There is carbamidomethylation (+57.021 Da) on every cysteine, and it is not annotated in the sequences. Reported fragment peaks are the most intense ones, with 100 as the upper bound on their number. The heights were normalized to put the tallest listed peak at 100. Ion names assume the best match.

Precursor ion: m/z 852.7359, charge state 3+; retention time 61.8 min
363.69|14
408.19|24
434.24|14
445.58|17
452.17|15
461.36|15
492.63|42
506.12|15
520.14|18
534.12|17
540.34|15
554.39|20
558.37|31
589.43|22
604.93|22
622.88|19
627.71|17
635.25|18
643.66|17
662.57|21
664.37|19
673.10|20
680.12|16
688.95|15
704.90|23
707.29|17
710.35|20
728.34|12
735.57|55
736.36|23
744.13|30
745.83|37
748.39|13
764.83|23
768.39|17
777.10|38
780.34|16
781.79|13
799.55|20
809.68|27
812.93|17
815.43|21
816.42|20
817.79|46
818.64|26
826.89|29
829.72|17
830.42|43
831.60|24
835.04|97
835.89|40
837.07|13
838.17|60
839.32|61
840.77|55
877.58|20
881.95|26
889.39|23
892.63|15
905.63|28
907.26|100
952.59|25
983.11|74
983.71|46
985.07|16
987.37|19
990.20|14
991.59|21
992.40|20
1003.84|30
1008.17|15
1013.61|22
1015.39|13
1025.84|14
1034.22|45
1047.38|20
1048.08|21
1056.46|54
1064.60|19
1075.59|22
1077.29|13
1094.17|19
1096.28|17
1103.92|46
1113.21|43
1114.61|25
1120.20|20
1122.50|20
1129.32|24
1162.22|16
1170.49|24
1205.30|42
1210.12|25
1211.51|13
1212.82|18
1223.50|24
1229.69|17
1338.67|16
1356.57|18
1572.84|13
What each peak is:
m/z 558.37: y5
m/z 744.13: y6 +W
m/z 815.43: y7 +A
m/z 983.71: y9 +PA
m/z 1114.61: y10 +M
m/z 1229.69: y11 +D
m/z 983.11: y19^2
m/z 707.29: b6
m/z 664.37: b13^2
m/z 907.26: b18^2
m/z 1056.46: b20^2 +WL
m/z 1113.21: b21^2 +L
m/z 1211.51: y11-H2O
m/z 826.89: b16-H2O^2
m/z 1103.92: b21-H2O^2
m/z 1205.30: y23^2 or b23^2
Candidates, best first:
1. FSM[Oxidation]PLDGSSGFNADMPAAWLLNAK (near certain)
Mods: oxidation on M3; Elemental formula: C114H170N28O35S2; Calculated monoisotopic mass: 2555.1825 Da; Precursor mass error: +1.3 ppm; Matched intensity: 24%; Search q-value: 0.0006; Neutral mass: 2555.186 Da

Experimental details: The sample was obtained from Verticillium longisporum. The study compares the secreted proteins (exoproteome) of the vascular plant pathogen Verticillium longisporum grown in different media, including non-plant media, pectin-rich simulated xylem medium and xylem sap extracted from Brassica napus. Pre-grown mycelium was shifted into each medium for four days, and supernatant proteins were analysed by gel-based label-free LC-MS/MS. Cleaved with trypsin. Data were collected with CID fragmentation on LTQ Orbitrap Velos. Fragment masses are of low resolution, good to about 0.5 m/z.